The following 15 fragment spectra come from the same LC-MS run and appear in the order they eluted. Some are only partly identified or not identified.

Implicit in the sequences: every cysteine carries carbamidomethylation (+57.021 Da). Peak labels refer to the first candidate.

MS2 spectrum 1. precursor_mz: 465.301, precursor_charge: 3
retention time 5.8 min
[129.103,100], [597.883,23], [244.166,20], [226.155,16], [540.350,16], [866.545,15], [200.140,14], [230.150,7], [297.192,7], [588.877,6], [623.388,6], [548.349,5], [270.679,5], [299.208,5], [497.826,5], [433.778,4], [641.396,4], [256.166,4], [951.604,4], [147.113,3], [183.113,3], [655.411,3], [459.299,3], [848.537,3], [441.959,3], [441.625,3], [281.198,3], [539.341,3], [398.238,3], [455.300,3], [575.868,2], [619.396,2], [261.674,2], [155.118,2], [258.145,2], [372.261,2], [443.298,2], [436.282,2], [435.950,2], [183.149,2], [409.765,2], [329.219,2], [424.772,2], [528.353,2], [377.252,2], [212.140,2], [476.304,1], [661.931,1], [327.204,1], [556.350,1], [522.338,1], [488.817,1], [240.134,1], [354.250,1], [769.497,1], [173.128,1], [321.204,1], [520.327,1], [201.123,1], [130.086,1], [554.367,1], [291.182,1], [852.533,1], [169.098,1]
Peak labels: {"147.11": "y1", "244.17": "y2", "372.26": "y3", "443.30": "y4", "540.35": "y5", "270.68": "y5++", "641.40": "y6", "321.20": "y6++", "769.50": "y7", "866.55": "y8", "433.78": "y8++", "497.83": "y9++", "548.35": "y10++", "597.88": "y11++", "661.93": "y12++", "441.63": "y12+++", "200.14": "b2", "299.21": "b3", "528.35": "b5", "377.25": "b7++", "951.60": "b9", "476.30": "b9++", "575.87": "b11++", "129.10": "y1-H2O", "130.09": "y1-NH3", "226.16": "y2-H2O", "354.25": "y3-H2O", "623.39": "y6-H2O", "848.54": "y8-H2O", "424.77": "y8-H2O++", "488.82": "y9-H2O++", "539.34": "y10-H2O++", "588.88": "y11-H2O++", "183.11": "b2-NH3", "281.20": "b3-H2O", "256.17": "b5-NH3++", "459.30": "p-H2O+++", "169.10": "int PA", "173.13": "int VT-CO", "201.12": "int VT", "212.14": "int TK-H2O", "230.15": "int TK", "297.19": "int PAK", "327.20": "int TKP", "329.22": "int KVT", "398.24": "int KTPA", "455.30": "int TKPK", "441.96": "y12+++ isotope"}
Sequence: AKVTKPKTPAKPK (confidence 0.99)
Explained intensity: 92%
Organism: Mus musculus
Residues whose order the peaks leave open: none

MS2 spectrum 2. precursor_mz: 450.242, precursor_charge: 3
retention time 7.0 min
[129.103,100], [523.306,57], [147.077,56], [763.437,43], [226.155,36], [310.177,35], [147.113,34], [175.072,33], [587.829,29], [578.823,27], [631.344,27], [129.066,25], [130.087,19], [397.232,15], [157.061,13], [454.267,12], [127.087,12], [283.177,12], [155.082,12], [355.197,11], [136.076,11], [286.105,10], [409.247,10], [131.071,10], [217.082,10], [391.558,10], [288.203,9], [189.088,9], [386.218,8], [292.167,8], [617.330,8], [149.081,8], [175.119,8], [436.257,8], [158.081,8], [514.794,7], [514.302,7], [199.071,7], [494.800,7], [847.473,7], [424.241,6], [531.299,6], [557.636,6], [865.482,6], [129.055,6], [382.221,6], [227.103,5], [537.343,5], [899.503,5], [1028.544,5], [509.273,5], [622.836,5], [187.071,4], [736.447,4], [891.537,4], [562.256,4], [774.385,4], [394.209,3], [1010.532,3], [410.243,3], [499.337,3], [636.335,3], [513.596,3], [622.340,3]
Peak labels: {"147.11": "y1", "310.18": "y2", "409.25": "y3", "537.34": "y4", "763.44": "y6", "382.22": "y6++", "891.54": "y7", "494.80": "y8++", "523.31": "y9++", "587.83": "y10++", "631.34": "y11++", "175.07": "b2", "129.10": "y1-H2O", "130.09": "y1-NH3", "292.17": "y2-H2O", "514.30": "y9-H2O++", "514.79": "y9-NH3++", "578.82": "y10-H2O++", "622.34": "y11-H2O++", "622.84": "y11-NH3++", "157.06": "b2-H2O", "286.11": "b3-H2O", "147.08": "a2", "127.09": "int GP-CO", "155.08": "int GP", "187.07": "int EG", "189.09": "int SE-CO", "199.07": "int SE-H2O", "217.08": "int SE", "226.16": "int PK", "227.10": "int PE", "283.18": "int GPK", "355.20": "int KPE", "454.27": "int PEKV", "617.33": "int PEKVY", "136.08": "imm(Y)"}
Sequence: SSEGPKPEKVYK (confidence 0.99)
Explained intensity: 79%
Organism: Mus musculus
Residues whose order the peaks leave open: P7-E8

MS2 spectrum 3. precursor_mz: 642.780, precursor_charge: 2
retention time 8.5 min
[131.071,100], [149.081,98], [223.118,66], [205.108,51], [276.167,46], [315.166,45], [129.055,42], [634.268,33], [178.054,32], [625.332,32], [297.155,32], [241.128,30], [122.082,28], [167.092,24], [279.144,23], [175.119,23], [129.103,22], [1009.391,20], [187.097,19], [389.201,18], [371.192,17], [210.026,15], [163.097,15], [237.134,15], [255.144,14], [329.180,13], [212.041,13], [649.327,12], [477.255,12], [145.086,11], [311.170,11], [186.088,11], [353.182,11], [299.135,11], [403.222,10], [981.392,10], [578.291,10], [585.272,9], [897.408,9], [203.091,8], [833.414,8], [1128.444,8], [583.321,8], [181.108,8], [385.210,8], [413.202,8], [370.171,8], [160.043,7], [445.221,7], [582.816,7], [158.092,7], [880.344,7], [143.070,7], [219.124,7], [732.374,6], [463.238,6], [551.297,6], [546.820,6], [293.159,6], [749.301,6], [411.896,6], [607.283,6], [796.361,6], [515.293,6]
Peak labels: {"175.12": "y1", "276.17": "y2", "607.28": "y5", "1128.44": "y9", "749.30": "b6", "880.34": "b7", "1009.39": "b8", "158.09": "y1-NH3", "389.20": "a3", "981.39": "a8", "634.27": "p-NH3++"}
Sequence: RMETCAMETR (confidence 0.90)
Explained intensity: 16%
Organism: Mus musculus
Residues whose order the peaks leave open: M2-C5

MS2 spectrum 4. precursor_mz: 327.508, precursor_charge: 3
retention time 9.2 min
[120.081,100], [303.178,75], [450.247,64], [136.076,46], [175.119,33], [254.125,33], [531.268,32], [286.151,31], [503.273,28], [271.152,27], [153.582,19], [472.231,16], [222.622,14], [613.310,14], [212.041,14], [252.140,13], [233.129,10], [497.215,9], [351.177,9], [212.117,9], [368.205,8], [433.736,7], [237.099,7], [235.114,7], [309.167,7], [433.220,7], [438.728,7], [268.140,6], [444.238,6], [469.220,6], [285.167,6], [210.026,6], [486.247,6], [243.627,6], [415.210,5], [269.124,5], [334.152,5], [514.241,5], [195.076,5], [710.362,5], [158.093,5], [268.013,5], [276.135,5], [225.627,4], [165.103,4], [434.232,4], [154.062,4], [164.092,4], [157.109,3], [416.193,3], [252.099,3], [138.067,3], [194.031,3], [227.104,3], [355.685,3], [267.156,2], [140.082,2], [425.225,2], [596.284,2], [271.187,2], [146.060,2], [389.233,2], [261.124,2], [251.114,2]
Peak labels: {"175.12": "y1", "303.18": "y2", "450.25": "y3", "225.63": "y3++", "613.31": "y4", "710.36": "y5", "355.69": "y5++", "433.74": "y6++", "271.15": "b2", "368.21": "b3", "531.27": "b4", "157.11": "y1-H2O", "158.09": "y1-NH3", "285.17": "y2-H2O", "286.15": "y2-NH3", "433.22": "y3-NH3", "596.28": "y4-NH3", "425.23": "y6-NH3++", "254.13": "b2-NH3", "351.18": "b3-NH3", "514.24": "b4-NH3", "503.27": "a4", "233.13": "int PY-CO", "261.12": "int PY", "276.14": "int FQ", "120.08": "imm(F)", "136.08": "imm(Y)"}
Sequence: NRPYFQR (confidence 0.99)
Explained intensity: 72%
Organism: Mus musculus
Residues whose order the peaks leave open: none

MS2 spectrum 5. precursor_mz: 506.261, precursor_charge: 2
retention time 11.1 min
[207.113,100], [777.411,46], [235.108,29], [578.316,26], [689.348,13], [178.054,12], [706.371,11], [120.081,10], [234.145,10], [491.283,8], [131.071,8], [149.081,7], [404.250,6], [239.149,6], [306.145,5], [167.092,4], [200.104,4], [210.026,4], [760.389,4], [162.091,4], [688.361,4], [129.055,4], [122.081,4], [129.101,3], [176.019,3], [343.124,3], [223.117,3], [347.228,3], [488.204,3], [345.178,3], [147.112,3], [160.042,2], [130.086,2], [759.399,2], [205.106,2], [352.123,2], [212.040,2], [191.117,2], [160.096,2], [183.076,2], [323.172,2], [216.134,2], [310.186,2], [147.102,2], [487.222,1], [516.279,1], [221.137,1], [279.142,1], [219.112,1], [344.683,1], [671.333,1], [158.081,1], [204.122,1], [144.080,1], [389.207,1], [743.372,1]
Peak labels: {"147.11": "y1", "234.15": "y2", "347.23": "y3", "404.25": "y4", "491.28": "y5", "578.32": "y6", "706.37": "y7", "777.41": "y8", "389.21": "y8++", "235.11": "b2", "306.15": "b3", "129.10": "y1-H2O", "130.09": "y1-NH3", "216.13": "y2-H2O", "688.36": "y7-H2O", "689.35": "y7-NH3", "344.68": "y7-H2O++", "345.18": "y7-NH3++", "759.40": "y8-H2O", "760.39": "y8-NH3", "207.11": "a2", "191.12": "int FA-CO", "200.10": "int AQ", "219.11": "int FA", "120.08": "imm(F)"}
Sequence: SFAQSSGLSK (confidence 0.99)
Explained intensity: 76%
Organism: Mus musculus
Residues whose order the peaks leave open: S1-F2

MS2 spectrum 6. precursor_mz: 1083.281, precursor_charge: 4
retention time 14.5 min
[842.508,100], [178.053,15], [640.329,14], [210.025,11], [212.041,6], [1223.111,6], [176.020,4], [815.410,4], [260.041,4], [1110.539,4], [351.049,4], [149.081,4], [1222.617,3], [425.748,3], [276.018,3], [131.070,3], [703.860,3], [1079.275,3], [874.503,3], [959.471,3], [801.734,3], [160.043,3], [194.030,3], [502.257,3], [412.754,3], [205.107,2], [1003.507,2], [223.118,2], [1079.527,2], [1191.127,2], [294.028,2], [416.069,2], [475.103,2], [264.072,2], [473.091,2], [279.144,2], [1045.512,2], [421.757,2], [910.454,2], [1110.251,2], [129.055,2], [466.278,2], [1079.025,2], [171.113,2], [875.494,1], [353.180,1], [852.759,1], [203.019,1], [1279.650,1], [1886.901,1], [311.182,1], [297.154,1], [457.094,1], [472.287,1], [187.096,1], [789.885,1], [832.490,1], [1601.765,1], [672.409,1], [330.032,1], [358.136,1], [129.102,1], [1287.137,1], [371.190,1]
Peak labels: {"466.28": "y4", "425.75": "y7++", "703.86": "y12++", "789.89": "y14++", "959.47": "y17++", "1045.51": "y19++", "1222.62": "y22++", "815.41": "y22+++", "1287.14": "y23++", "910.45": "y25+++", "311.18": "b3", "1003.51": "b9", "502.26": "b9++", "1601.77": "b15", "1886.90": "b18", "1079.03": "p-NH3++++", "1079.28": "p-NH3++++ isotope", "1079.53": "p-NH3++++ 2nd isotope", "1223.11": "y22++ isotope"}
Sequence: GPRPPNQQQPIEGSDGVEPKETAPLEGDQQQGDERVPPPR (confidence 0.90)
Explained intensity: 17%
Organism: Mus musculus
Residues whose order the peaks leave open: G1-R3, P4-Q9, P10-D15, G16-V17, P19-E21, T22-A23, P24-E26, G27-D28, Q29-D33, E34-V36, P37-R40

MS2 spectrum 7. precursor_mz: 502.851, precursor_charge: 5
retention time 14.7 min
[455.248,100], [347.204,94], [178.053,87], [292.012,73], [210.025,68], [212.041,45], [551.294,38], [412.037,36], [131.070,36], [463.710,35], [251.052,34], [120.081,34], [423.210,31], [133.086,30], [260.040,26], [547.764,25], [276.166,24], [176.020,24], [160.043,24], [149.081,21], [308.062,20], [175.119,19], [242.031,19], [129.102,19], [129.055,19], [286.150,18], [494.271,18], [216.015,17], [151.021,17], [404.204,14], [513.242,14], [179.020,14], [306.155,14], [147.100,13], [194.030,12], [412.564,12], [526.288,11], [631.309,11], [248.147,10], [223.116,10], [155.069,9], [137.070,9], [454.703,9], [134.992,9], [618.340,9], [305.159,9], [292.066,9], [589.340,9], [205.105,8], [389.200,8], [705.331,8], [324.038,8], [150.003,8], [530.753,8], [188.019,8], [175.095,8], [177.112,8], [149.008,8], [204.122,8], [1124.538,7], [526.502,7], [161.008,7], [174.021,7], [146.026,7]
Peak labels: {"175.12": "y1", "276.17": "y2", "347.20": "y3", "494.27": "y4", "551.29": "y5", "286.15": "b2", "423.21": "b3", "463.71": "b8++", "513.24": "b9++", "1124.54": "b10", "631.31": "b11++", "705.33": "y7-NH3", "454.70": "b8-H2O++", "120.08": "imm(F)"}
Sequence: ERHPGSFDVVHVKDANGNGFATR (confidence 0.99)
Explained intensity: 26%
Organism: Mus musculus
Residues whose order the peaks leave open: E1-R2, P4-D8, V12-N18

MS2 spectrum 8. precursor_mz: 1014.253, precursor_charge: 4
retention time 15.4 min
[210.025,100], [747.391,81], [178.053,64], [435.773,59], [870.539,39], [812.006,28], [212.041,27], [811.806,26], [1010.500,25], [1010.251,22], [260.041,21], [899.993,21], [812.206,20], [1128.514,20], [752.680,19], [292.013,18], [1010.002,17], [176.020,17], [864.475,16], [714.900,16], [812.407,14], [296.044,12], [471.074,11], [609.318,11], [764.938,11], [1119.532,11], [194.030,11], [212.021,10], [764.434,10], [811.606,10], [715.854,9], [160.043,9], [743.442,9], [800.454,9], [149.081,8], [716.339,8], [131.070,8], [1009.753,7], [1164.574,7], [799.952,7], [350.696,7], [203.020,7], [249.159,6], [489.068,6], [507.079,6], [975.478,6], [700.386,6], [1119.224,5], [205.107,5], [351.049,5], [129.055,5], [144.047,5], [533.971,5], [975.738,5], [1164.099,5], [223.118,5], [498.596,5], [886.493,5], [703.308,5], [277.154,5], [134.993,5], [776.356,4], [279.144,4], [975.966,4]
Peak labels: {"700.39": "y6", "350.70": "y6++", "1128.51": "y22++", "752.68": "y22+++", "776.36": "y23+++", "714.90": "b13++", "764.43": "b14++", "799.95": "b15++", "864.48": "b16++", "899.99": "b17++", "1164.10": "b23++", "1009.75": "p-H2O++++", "1010.00": "p-NH3++++", "764.94": "b14++ isotope", "800.45": "b15++ isotope", "1010.25": "p-NH3++++ isotope", "1010.50": "p-NH3++++ 2nd isotope"}
Sequence: FIPRPRPAAPPPMVAEAPSGGTEPGSEGERAEDSGQRPR (confidence 0.60)

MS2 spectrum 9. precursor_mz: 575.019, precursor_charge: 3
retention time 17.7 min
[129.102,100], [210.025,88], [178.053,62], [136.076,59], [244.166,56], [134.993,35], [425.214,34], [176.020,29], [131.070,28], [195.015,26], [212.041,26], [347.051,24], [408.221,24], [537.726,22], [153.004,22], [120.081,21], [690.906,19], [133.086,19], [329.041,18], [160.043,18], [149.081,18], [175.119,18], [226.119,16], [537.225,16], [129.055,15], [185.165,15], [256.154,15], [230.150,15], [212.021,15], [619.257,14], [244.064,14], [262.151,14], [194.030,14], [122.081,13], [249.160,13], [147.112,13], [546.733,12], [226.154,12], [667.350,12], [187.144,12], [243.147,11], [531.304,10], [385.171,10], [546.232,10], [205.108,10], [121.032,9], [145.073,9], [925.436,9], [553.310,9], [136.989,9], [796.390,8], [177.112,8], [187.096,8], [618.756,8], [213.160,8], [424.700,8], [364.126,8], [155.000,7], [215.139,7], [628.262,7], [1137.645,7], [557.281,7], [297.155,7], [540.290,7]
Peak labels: {"147.11": "y1", "244.17": "y2", "215.14": "b2", "690.91": "b12++", "129.10": "y1-H2O", "226.15": "y2-H2O", "187.14": "a2"}
Sequence: ITKPTIDEKIQLVPK (confidence 0.90)
Explained intensity: 18%
Organism: Mus musculus
Residues whose order the peaks leave open: I1-T2, K3-L12
Probably mixed in: EDHGRGYFEYIEENKYSR [z=4] - y1 175.12, y2 262.15, y3 425.21, y4 553.31, y5 667.35, y6 796.39, y7 925.44

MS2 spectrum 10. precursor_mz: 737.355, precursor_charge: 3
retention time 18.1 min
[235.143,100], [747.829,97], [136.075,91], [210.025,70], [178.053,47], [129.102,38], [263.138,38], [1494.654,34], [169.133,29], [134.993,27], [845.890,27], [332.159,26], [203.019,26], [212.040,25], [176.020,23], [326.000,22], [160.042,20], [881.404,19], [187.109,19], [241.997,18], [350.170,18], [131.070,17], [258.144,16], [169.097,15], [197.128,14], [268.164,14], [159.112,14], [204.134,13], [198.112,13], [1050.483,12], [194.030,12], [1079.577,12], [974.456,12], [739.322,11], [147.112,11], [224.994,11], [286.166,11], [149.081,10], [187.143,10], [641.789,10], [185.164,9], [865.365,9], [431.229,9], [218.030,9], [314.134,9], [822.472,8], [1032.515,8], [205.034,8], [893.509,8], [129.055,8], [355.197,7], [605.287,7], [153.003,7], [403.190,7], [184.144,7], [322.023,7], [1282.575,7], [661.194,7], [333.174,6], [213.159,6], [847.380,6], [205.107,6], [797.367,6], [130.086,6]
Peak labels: {"147.11": "y1", "204.13": "y2", "333.17": "y3", "605.29": "y6", "865.37": "y8", "1050.48": "y10", "1282.58": "y12", "641.79": "y12++", "1494.65": "y14", "747.83": "y14++", "797.37": "y15++", "845.89": "y16++", "881.40": "y17++", "974.46": "y19++", "263.14": "b2", "350.17": "b3", "129.10": "y1-H2O", "130.09": "y1-NH3", "187.11": "y2-NH3", "739.32": "y14-NH3++", "332.16": "b3-H2O", "431.23": "b4-H2O", "235.14": "a2", "169.10": "int AP", "169.13": "int PV-CO", "197.13": "int PV", "258.14": "int KE", "268.16": "int VAP", "314.13": "int PDT", "355.20": "int SVAP", "136.08": "imm(Y)"}
Sequence: YVSVAPVPDTMGKEMGSQEGK (confidence 0.99)
Explained intensity: 59%
Organism: Mus musculus
Residues whose order the peaks leave open: Y1-V2, P8-D9, T10-M11, G12-K13, E14-M15, G16-Q18

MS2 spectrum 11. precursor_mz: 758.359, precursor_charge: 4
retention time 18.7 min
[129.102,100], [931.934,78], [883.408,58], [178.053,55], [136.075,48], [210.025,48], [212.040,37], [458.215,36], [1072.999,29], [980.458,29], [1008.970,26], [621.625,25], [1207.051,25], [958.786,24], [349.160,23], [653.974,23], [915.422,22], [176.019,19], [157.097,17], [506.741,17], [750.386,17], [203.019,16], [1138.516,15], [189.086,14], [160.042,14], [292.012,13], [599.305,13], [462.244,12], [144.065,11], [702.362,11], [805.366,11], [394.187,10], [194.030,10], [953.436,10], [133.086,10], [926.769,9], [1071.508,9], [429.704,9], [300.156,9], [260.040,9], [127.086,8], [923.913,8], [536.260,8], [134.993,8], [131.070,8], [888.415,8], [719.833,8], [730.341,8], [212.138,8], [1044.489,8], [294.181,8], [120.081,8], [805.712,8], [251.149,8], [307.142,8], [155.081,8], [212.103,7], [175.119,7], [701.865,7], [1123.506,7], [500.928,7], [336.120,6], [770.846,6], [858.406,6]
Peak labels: {"175.12": "y1", "770.85": "y13++", "883.41": "y15++", "931.93": "y16++", "621.63": "y16+++", "980.46": "y17++", "653.97": "y17+++", "1008.97": "y18++", "1044.49": "y19++", "1073.00": "y20++", "1138.52": "y21++", "1207.05": "y22++", "888.42": "y24+++", "958.79": "y26+++", "157.10": "b2", "1071.51": "b11", "536.26": "b11++", "129.10": "a2", "127.09": "int GP-CO", "155.08": "int GP", "212.10": "int PN", "251.15": "int HI", "349.16": "int PNH", "462.24": "int PNHI", "599.31": "int PNHIH", "730.34": "int PNHIHM", "120.08": "imm(F)"}
Sequence: GVPNHIHMGAGPPPQFNRMEEMGVQSGR (confidence 0.90)
Explained intensity: 51%
Organism: Mus musculus
Residues whose order the peaks leave open: G1-V2, P3-N4, H5-I6, P14-Q15, F16-G27

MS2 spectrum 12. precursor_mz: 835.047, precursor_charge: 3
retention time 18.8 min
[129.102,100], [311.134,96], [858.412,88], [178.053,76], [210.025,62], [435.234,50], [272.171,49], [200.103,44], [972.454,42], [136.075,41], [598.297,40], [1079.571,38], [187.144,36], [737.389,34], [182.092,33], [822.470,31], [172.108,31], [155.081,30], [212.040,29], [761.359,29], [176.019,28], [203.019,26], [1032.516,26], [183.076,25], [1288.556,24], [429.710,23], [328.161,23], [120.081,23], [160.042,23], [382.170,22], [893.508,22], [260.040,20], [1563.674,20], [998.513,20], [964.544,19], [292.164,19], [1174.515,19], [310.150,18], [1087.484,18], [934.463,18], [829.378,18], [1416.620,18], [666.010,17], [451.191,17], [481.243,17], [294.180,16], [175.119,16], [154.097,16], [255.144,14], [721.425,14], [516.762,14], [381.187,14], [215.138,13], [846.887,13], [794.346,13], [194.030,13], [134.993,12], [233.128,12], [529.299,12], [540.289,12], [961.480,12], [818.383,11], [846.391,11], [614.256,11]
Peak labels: {"175.12": "y1", "272.17": "y2", "435.23": "y3", "598.30": "y4", "761.36": "y5", "381.19": "y5++", "858.41": "y6", "429.71": "y6++", "972.45": "y7", "1087.48": "y8", "1174.52": "y9", "1288.56": "y10", "1416.62": "y11", "1563.67": "y12", "846.39": "y13++", "200.10": "b2", "328.16": "b3", "255.14": "y2-NH3", "182.09": "b2-H2O", "183.08": "b2-NH3", "310.15": "b3-H2O", "311.13": "b3-NH3", "382.17": "b4-NH3", "794.35": "b7-H2O", "172.11": "a2", "829.38": "p-NH3+++", "292.16": "int YK", "120.08": "imm(F)", "136.08": "imm(Y)", "846.89": "y13++ isotope"}
Sequence: QAQASYYKFQNSDNPYYYPR (confidence 0.99)
Explained intensity: 51%
Organism: Mus musculus
Residues whose order the peaks leave open: Q1-A2, A4-Y7

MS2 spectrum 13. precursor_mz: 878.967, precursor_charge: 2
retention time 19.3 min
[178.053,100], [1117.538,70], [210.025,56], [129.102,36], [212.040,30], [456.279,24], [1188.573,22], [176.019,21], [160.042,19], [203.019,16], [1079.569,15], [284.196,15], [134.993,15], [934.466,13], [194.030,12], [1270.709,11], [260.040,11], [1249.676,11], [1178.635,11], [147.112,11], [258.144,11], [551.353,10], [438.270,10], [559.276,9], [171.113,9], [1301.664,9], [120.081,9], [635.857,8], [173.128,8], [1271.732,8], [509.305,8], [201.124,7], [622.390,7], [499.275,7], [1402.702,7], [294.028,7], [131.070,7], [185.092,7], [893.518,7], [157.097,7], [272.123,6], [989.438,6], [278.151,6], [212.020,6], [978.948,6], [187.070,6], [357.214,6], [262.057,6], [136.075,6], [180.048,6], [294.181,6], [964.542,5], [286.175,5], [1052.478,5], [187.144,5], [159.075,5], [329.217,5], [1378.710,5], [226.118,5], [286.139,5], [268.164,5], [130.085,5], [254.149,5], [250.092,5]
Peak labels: {"147.11": "y1", "278.15": "y2", "1117.54": "y10", "559.28": "y10++", "1188.57": "y11", "1301.66": "y12", "1402.70": "y13", "171.11": "b2", "284.20": "b3", "456.28": "b5", "129.10": "y1-H2O", "130.09": "y1-NH3", "438.27": "b5-H2O", "551.35": "b6-H2O", "622.39": "b7-H2O", "268.16": "int LAT-H2O", "286.18": "int LAT", "357.21": "int ATLA"}
Sequence: GILATLAPQAGSRENMK (confidence 0.90)
Explained intensity: 33%
Organism: Mus musculus
Residues whose order the peaks leave open: G1-I2, P8-N15

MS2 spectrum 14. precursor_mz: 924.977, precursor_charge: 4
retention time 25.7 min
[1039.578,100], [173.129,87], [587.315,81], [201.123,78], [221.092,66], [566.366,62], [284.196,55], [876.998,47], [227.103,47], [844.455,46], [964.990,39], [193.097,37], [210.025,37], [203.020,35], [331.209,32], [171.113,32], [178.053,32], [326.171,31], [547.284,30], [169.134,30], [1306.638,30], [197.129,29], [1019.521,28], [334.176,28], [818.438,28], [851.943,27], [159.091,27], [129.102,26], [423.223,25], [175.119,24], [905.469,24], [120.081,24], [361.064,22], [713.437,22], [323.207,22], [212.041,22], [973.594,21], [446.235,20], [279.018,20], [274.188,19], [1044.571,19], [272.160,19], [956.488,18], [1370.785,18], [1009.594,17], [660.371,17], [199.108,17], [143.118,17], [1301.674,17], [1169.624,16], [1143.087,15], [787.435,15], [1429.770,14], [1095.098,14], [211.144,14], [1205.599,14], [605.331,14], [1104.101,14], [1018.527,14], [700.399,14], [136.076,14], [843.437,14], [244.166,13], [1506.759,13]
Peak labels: {"175.12": "y1", "274.19": "y2", "587.32": "y5", "700.40": "y6", "787.44": "y7", "844.46": "y8", "1044.57": "y10", "1301.67": "y12", "1429.77": "y13", "877.00": "y16++", "1039.58": "y19++", "1104.10": "y20++", "1169.62": "y21++", "171.11": "b2", "284.20": "b3", "1095.10": "y20-H2O++", "143.12": "a2", "326.17": "int EPV", "423.22": "int PVEP"}
Sequence: AVLLTSAQGSESSQMEPVEPLLKQESLGSLPSEVR (confidence 0.90)
Explained intensity: 32%
Organism: Mus musculus
Residues whose order the peaks leave open: A1-V2, L4-Q14, P17-E19, P20-L22, Q24-E25, S26-L27, P31-E33

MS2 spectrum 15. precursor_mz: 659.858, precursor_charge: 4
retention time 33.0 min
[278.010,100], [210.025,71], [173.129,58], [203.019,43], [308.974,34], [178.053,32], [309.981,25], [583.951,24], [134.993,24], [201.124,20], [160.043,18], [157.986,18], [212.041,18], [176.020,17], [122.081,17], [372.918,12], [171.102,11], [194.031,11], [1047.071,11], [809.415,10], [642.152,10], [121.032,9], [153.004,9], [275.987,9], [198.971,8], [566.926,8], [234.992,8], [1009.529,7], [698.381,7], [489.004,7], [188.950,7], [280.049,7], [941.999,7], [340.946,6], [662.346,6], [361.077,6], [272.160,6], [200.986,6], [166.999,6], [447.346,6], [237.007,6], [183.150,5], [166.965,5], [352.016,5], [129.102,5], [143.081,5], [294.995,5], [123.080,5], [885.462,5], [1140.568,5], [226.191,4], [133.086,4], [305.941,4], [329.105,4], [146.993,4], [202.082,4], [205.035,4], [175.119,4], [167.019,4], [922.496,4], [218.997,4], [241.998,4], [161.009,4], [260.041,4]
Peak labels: {"175.12": "y1", "662.35": "y5", "809.42": "y6", "922.50": "y7", "1009.53": "y8", "1140.57": "y9", "885.46": "y15++", "942.00": "y16++", "1047.07": "y18++", "698.38": "y18+++", "201.12": "b2", "272.16": "b3", "173.13": "a2"}
Sequence: SLAASNPILTAKESLMSLFEETKR (confidence 0.90)
Explained intensity: 18%
Organism: Mus musculus
Residues whose order the peaks leave open: S1-L2, A4-N6, P7-I8, T10-L15, E20-K23

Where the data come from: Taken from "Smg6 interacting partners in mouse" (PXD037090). Sampled organism(s): Mus musculus. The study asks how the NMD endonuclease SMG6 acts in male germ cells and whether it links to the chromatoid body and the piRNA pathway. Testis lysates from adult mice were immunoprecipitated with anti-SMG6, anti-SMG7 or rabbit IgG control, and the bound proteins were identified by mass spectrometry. Recorded for this sample: material: testis lysate; treatment: immunoprecipitation with anti-SMG6. The digesting enzyme was trypsin. Precursors were fragmented using HCD; instrument: LTQ Orbitrap Elite.